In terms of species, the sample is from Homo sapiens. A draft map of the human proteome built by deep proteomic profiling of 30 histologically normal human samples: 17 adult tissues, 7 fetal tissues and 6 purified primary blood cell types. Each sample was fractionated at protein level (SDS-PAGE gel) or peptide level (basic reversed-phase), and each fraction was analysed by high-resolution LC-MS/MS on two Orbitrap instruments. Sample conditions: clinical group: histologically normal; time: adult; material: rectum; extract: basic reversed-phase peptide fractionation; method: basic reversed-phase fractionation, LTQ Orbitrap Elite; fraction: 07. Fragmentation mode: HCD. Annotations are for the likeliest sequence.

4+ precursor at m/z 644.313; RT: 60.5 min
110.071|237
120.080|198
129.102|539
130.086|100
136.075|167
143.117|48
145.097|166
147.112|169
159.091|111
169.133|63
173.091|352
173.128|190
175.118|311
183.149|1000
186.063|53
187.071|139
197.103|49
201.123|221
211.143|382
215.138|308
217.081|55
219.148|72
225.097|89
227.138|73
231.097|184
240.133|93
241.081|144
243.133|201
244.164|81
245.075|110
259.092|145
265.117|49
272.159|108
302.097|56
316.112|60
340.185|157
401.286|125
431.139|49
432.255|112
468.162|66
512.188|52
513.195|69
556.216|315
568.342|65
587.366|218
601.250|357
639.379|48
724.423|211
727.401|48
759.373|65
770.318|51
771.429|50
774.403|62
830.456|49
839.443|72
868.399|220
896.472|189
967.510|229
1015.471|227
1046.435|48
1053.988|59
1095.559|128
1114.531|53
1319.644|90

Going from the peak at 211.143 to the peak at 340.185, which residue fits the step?
The step is 129.042; glutamate (E) has residue mass 129.043 and matches it.

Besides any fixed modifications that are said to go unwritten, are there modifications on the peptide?
Modifications to report: none.

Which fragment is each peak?
175.118 (y1), 401.286 (y3), 587.366 (y4), 724.423 (y5), 839.443 (y6), 896.472 (y7), 967.510 (y8), 1095.559 (y9), 211.143 (b2), 340.185 (b3), 770.318 (b7), 183.149 (a2), 302.097 (int(GED)), 316.112 (int(EEG)), 431.139 (int(EGED)), 110.071 (H immonium), 159.091 (W immonium)

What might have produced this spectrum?
PLEEGEDEEKVSHQAGDHWLIR (99%)

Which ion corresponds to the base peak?
m/z 183.149 is due to a2, that is, the first 2 residues (PL), charge 1+, minus CO.